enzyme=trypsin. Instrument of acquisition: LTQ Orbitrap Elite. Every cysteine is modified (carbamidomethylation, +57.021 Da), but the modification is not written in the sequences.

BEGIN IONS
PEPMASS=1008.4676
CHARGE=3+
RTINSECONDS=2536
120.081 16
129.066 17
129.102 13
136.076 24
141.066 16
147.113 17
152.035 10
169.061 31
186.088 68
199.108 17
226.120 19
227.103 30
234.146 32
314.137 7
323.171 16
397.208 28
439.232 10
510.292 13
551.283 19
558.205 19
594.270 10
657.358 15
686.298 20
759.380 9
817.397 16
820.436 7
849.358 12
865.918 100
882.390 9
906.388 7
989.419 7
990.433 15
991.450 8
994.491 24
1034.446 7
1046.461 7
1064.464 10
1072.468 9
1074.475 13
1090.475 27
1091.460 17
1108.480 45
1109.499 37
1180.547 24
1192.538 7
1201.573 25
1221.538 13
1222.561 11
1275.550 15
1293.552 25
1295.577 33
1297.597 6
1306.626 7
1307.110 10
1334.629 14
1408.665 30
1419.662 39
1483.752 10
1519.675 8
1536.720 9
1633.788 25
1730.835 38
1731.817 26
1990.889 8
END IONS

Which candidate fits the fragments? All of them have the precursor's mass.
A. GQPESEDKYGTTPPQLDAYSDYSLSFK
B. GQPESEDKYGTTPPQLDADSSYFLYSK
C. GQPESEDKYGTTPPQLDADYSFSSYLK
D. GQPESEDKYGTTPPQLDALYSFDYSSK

Choose B, GQPESEDKYGTTPPQLDADSSYFLYSK.

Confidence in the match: near certain
Peak labels: 120.081 is imm. F | 129.102 is y1-H2O | 136.076 is imm. Y | 147.113 is y1 | 169.061 is b2-NH3 | 186.088 is b2 | 199.108 is y3++ | 226.120 is internal QP | 227.103 is internal PE | 234.146 is y2 | 314.137 is internal PES | 323.171 is internal PPQ | 397.208 is y3 | 510.292 is y4 | 551.283 is internal PPQLD | 558.205 is internal PESED | 657.358 is y5 | 686.298 is internal PESEDK | 817.397 is y14++ | 820.436 is y6 | 865.918 is y15++ | 994.491 is y8 | 1034.446 is b9 | 1091.460 is b10 | 1109.499 is y9 | 1180.547 is y10 | 1275.550 is b12-H2O | 1293.552 is b12 | 1295.577 is y11 | 1297.597 is y23-H2O++ | 1306.626 is y23++ | 1408.665 is y12 | 1419.662 is y25++ | 1519.675 is y13-NH3 | 1536.720 is y13 | 1633.788 is y14 | 1730.835 is y15